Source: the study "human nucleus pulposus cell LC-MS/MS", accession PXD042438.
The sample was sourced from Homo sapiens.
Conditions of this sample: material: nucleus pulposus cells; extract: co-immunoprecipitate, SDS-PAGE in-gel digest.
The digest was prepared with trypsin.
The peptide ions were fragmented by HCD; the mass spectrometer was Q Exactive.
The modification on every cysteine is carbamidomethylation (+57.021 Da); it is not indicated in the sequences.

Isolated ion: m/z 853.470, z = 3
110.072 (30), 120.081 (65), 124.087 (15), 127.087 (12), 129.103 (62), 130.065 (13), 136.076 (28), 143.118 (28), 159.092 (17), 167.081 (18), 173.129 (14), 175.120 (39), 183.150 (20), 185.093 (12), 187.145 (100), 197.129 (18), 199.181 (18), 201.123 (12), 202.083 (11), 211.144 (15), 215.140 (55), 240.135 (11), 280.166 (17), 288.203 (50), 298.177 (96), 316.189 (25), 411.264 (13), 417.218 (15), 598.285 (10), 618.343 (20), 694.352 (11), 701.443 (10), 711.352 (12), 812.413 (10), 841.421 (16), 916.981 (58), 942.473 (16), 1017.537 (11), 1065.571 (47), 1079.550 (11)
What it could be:
* TLTLPSLPLNSADEIYELRVTGR (90%)
Calculated monoisotopic mass: 2557.3752 Da; Intensity explained: 58%; Bond coverage: 7 of 22; Protein match: CD109 antigen (CD109, Q6YHK3); Species: Homo sapiens; Observed mass: 2557.388 Da; Order taken from the database: T1-L2, P5-L7, P8-D13, E14-E17, L18-G22
Peak annotations: 187.15 a2, 298.18 b3-18, 916.98 y16^2, 215.14 b2, 1065.57 y19^2, 175.12 y1, 136.08 Imm-Y, 316.19 b3, 183.15 internal-LP-28, 618.34 y10^2, 197.13 b2-18, 167.08 internal-PS-18, 211.14 internal-LP, 173.13 internal-SL-28, 411.26 b4-18, 201.12 internal-SL, 185.09 internal-PS, 202.08 internal-NS, 701.44 y6, 598.29 internal-PLNSAD